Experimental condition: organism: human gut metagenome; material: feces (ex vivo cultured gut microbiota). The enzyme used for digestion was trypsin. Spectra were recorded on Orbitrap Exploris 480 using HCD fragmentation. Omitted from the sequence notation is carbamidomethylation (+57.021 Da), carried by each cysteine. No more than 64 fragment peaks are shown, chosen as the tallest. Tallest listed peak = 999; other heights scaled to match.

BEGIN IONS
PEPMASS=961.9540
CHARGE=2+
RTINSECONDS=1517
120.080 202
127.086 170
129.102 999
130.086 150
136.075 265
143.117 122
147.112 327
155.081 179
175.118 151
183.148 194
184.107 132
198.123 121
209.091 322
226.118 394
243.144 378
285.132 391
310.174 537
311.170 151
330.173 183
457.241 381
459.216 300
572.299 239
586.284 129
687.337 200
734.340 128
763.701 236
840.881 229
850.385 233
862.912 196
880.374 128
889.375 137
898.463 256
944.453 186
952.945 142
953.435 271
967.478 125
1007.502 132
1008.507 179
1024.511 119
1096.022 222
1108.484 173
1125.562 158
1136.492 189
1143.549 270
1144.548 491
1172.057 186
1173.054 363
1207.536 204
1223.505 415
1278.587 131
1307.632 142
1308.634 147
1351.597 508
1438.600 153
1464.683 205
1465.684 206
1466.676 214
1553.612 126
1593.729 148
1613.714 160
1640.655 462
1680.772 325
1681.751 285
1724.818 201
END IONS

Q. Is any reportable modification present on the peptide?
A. Modifications to report: none.

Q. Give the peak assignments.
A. {"147.112": "y1", "310.174": "y2", "457.241": "y3", "586.284": "y4", "1351.597": "y10", "1464.683": "y11", "1593.729": "y12", "1680.772": "y13", "840.881": "y13++", "243.144": "b2", "330.173": "b3", "459.216": "b4", "572.299": "b5", "1613.714": "b13", "129.102": "y1-H2O", "130.086": "y1-NH3", "226.118": "b2-NH3", "880.374": "b14-NH3++", "952.945": "prec-H2O++", "953.435": "prec-NH3++", "120.080": "imm F", "136.075": "imm Y", "1465.684": "y11 isotope", "1466.676": "y11 2nd isotope"}

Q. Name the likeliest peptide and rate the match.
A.
* NKSEITDEEYKEFYK, probability 0.99

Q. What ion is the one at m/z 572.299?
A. The peak at m/z 572.299 is b5: the first 5 residues (NKSEI), charge 1+.

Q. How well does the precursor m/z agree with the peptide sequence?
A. Theoretical m/z 961.9545; mass error -0.6 ppm.

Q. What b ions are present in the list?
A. b2, b3, b4, b5 and b13.